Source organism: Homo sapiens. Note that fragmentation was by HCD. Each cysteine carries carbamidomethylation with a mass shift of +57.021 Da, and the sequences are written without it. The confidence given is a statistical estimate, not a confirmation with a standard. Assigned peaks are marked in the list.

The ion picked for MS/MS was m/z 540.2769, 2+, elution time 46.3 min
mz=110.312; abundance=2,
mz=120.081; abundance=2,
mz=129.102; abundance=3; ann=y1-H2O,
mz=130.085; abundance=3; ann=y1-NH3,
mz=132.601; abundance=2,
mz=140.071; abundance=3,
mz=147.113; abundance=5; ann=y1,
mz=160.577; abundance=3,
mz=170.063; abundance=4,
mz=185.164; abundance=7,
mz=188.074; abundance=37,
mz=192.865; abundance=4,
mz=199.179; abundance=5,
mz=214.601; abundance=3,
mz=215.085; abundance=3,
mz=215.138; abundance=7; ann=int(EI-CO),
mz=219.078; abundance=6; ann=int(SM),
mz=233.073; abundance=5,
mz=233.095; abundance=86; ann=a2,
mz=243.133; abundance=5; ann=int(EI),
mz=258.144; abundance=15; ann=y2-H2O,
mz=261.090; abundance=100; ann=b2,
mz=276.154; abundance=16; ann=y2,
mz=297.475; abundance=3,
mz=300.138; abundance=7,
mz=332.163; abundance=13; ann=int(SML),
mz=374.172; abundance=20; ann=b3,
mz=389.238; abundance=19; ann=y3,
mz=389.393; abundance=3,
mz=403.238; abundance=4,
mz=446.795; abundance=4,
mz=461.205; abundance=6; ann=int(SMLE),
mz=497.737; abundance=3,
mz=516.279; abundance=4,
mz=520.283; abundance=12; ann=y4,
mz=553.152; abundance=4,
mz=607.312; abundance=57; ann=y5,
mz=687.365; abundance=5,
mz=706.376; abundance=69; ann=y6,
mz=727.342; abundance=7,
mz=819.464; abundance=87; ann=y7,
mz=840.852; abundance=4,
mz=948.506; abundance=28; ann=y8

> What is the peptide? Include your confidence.
MEIVSMLEK (0.99)